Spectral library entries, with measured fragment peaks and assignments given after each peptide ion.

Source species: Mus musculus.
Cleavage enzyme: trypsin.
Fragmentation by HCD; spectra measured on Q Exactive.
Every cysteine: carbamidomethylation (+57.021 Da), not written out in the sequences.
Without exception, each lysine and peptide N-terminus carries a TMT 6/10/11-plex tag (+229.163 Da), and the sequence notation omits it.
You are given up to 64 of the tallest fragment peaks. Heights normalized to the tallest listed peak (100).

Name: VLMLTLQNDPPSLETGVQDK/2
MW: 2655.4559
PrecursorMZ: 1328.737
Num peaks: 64
101.071 3 imm. Q
110.072 2
120.081 6
136.076 2
138.055 1
141.102 2
159.092 2
173.150 2
175.119 4
176.160 4
186.153 7
188.160 7
217.083 2
230.170 100 whole tag
244.093 2 int. QD
248.181 3
258.160 2
282.145 2 int. PPS
301.244 25 a1
328.150 4
328.255 3
329.239 50 b1
343.254 3
359.213 1
359.249 2 y1-NH3
376.276 60 y1
395.230 2 int. PPSL
414.327 7 a2
442.323 54 b2
475.342 1
491.303 8 y2
492.256 3
503.286 4
524.272 4 int. PPSLE
545.369 5 a3
573.364 55 b3
575.363 4
585.795 2
619.362 9 y3
643.353 2
658.454 5 a4
686.447 28 b4
700.888 3
718.430 2 y4
743.468 5
759.501 3 a5
769.482 10 b5-H2O
775.453 5 y5
787.495 18 b5
876.500 9 y6
882.567 6 b6-H2O
900.577 4 b6
917.602 3
941.981 4
1005.535 2 y7
1024.496 4
1028.635 6 b7
1240.697 2
1257.708 5 b9
1258.700 6
1302.711 4 y10
1381.751 3 y11-H2O
1399.768 11 y11
1400.771 12 y11+i
ID confidence: confident, 99%